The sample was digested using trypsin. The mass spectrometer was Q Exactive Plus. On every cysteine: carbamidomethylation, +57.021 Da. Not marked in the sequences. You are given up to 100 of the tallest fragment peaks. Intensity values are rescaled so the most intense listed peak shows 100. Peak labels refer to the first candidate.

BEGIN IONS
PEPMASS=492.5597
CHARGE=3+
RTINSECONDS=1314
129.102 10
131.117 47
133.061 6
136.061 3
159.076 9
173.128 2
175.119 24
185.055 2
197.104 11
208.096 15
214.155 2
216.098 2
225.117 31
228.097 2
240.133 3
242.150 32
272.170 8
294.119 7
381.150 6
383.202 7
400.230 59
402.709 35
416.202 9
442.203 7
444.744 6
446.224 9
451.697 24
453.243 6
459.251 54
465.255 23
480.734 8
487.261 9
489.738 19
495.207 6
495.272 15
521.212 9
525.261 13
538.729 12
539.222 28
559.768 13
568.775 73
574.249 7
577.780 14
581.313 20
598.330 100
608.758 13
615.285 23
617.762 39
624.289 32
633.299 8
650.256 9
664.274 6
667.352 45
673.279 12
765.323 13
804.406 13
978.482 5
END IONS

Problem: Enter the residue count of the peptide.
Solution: Its length is 13 residues.

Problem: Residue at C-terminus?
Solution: The residue is arginine (R).

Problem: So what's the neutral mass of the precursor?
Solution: 1474.657 Da [(m/z − 1.00728) × 3].

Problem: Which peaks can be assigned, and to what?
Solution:
y1	175.119
y3	400.230
y5	598.330
y6	765.323
y7^2	451.697
y10^2	574.249
y11^2	617.762
b2	242.150
y3-17	383.202
y6-98	667.352
y7-98	804.406
y7-98^2	402.709
y8-98^2	446.224
y10-98^2	525.261
y11-98^2	568.775
y11-18^2	608.758
y12-17^2	673.279
b10-98^2	489.738
a2	214.155
int. SA	159.076
int. QS	216.098

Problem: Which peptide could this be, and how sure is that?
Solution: LQSASSHS(+79.97)PTPQR (almost certain)